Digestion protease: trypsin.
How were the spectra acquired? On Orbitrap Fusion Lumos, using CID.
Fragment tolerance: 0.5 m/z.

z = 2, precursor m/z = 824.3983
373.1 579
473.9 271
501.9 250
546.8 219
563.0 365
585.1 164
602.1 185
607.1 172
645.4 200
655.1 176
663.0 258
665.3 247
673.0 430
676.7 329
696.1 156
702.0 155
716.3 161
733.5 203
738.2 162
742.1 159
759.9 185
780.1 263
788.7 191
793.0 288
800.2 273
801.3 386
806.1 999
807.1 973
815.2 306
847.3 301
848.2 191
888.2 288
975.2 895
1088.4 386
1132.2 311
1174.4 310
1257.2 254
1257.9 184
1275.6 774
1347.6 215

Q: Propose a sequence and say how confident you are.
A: ATQMQISADDLTPEK (prob. 99%)

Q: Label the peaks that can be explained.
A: y3 at 373.1; y4 at 473.9; a6 at 645.4; b6-H2O at 655.1; y12-H2O 2+ at 665.3; b6 at 673.0; y13 2+ at 738.2; b7-H2O at 742.1; y14 2+ at 788.7; y7-NH3 at 800.2; p-H2O 2+ at 815.2; y8 at 888.2; y9 at 975.2; y10 at 1088.4; b11 at 1174.4; b12 at 1275.6; y12 at 1347.6

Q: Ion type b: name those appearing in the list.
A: b6, b11 and b12.